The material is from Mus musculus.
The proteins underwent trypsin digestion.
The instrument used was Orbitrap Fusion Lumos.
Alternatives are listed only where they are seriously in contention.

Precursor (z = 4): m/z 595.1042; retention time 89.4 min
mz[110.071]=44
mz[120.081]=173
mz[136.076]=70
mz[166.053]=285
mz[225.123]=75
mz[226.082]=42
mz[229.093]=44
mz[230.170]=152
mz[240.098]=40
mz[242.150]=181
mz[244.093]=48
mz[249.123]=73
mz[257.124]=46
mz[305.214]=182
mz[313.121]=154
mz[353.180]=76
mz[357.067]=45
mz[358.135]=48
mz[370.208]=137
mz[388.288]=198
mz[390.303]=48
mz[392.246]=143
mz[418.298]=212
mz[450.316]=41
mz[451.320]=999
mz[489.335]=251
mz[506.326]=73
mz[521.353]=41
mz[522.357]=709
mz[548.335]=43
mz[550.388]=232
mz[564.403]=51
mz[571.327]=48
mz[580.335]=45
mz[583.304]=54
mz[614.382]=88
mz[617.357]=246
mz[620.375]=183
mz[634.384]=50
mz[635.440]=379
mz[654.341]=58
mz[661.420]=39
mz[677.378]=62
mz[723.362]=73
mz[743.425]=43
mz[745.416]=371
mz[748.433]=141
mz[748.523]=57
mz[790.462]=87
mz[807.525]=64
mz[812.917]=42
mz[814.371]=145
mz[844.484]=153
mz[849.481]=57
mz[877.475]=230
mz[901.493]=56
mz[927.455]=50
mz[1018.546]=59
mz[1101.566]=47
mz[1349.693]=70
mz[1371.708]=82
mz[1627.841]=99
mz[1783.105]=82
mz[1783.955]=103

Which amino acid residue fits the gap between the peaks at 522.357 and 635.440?
The gap is 113.083, which matches leucine or isoleucine (L/I), residue mass 113.084.

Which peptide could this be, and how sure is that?
#1 LQQLEDK[TMTpro]LNNELLAK[TMTpro] - 99%

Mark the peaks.
451.32: y1; 522.36: y2; 635.44: y3; 305.21: intact tag; 242.15: b2; 370.21: b3; 790.46: internal-LEDK[TMTpro]; 353.18: b3-NH3; 225.12: b2-NH3; 677.38: internal-EDK[TMTpro]; 748.52: y4; 571.33: b7-H2O^2+; 358.14: internal-NNE; 580.34: b7^2+; 661.42: internal-DK[TMTpro]L

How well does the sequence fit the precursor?
Compared with the calculated m/z (595.1041), the error amounts to +0.1 ppm.

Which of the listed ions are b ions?
b2, b3 and b7.

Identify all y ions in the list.
y1, y2, y3 and y4.